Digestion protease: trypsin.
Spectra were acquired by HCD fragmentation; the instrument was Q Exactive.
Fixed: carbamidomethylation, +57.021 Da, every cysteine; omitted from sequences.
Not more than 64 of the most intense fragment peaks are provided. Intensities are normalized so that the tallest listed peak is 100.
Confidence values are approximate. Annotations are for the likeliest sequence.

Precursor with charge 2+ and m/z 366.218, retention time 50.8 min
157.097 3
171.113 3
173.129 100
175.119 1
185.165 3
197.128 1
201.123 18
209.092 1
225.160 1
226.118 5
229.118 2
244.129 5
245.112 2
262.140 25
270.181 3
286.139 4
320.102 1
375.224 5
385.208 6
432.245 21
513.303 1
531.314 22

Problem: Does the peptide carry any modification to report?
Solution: No.

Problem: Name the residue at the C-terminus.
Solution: Lysine (K).

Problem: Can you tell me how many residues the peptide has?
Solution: Its length is 7 residues.

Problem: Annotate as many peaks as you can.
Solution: int VG at 157.10, int GL at 171.11, a2 at 173.13, b2 at 201.12, int LD at 229.12, y2-H2O at 244.13, y2-NH3 at 245.11, y2 at 262.14, int LVG at 270.18, int GLD at 286.14, y3 at 375.22, int VGLD at 385.21, y4 at 432.25, y5-H2O at 513.30, y5 at 531.31

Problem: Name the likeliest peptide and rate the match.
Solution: SLVGLDK (confidence 98%)

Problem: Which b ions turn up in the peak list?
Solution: b2.

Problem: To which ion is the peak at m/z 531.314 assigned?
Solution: The ion y5 gives the peak at m/z 531.314; it corresponds to the last 5 residues (VGLDK), charge 1+.

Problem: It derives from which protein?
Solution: Rab11 family-interacting protein 2 (Rab11fip2, G3XA57), residues 90 to 96.

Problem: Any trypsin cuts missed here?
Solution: No, none.